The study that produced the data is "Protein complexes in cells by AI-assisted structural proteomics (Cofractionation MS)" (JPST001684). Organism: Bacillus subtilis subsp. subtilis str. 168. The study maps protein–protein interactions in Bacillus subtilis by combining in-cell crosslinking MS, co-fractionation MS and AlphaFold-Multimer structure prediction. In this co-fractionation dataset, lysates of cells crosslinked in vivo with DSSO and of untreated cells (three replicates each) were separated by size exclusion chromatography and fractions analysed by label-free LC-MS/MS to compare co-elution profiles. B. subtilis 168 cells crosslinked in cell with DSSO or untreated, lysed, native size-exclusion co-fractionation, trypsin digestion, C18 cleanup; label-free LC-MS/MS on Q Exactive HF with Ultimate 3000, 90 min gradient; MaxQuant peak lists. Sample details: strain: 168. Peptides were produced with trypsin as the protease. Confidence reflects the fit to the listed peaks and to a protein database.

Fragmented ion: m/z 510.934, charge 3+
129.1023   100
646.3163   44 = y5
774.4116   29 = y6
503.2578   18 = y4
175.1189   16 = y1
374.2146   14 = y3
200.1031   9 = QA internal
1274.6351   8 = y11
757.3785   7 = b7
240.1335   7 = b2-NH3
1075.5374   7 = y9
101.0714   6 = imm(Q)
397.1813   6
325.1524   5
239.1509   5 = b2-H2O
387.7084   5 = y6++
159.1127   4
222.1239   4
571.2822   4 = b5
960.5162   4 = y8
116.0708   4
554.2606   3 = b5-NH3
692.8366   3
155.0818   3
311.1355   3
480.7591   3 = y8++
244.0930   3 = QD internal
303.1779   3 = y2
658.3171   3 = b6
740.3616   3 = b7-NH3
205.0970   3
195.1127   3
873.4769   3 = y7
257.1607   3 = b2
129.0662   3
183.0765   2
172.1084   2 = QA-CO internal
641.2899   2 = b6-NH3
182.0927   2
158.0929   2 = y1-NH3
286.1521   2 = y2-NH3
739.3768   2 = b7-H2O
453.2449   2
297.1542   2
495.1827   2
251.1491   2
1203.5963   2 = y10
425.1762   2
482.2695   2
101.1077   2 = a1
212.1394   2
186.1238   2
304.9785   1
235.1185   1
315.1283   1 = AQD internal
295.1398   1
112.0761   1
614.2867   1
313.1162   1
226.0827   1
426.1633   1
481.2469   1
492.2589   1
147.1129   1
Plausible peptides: {"KQAQDSVKE(me)EAQR": "85%"}
Theoretical neutral mass: 1529.7798 Da
Explained intensity: 56%
Backbone bonds with an ion: 11 of 12
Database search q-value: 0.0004
Protein: Small ribosomal subunit protein uS2 (rpsB, P21464)
Location: 74-86
Measured neutral mass: 1529.780 Da
Order taken from the database: K1-Q2